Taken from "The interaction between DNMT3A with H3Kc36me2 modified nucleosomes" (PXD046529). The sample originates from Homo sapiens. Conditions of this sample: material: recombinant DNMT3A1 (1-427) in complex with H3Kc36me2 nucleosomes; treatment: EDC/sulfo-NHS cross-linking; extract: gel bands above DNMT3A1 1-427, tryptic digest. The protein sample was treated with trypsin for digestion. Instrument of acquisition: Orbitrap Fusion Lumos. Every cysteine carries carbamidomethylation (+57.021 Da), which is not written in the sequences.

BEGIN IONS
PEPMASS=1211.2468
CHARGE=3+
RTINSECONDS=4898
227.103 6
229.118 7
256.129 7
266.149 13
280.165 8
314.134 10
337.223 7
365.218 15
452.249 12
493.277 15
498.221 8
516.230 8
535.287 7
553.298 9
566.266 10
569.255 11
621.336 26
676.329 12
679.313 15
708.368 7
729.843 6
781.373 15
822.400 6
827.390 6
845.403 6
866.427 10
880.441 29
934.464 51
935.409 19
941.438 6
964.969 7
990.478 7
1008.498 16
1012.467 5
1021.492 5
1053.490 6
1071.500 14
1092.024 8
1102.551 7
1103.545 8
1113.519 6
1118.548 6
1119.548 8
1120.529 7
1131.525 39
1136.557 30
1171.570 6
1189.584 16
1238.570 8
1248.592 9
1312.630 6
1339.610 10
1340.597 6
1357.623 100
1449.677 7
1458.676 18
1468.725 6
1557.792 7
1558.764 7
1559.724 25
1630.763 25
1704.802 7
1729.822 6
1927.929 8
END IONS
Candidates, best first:
#1 VEEASPPAVQQPTDPASPTVATTPEPVGSDAGDKNAT, fairly high, 90%
Chemical formula: C153H243N41O61 | Monoisotopic mass: 3630.7173 Da | Mass error: +0.3 ppm | Intensity explained: 72% | Measured neutral mass: 3630.719 Da
Peak labels: 1357.62 y14 | 1131.53 y12 | 1136.56 b11 | 880.44 b9 | 621.34 int. PPAVQQ | 1630.76 y17 | 1559.72 y16 | 935.41 y10 | 1458.68 y15 | 1008.50 b10 | 365.22 int. PPAV | 679.31 y14 2+ | 493.28 int. PPAVQ | 781.37 b8 | 266.15 int. PPA | 676.33 y7 | 569.26 int. PTDPAS | 314.13 int. PTD | 566.27 y12 2+ | 1339.61 y14-H2O | 553.30 int. PASPTV | 1248.59 y26 2+ | 1119.55 b11-NH3 | 516.23 b5 | 498.22 b5-H2O | 1927.93 y20 | 1092.02 y23 2+ | 1449.68 b14 | 256.13 int. ASP | 990.48 b10-H2O | 1558.76 y32 2+ | 1704.80 b17 | 229.12 b2 | 1118.55 b11-H2O | 227.10 int. PE | 729.84 y15 2+ | 1113.52 y12-H2O | 1340.60 y14-NH3 | 1729.82 y18 | 1312.63 y27 2+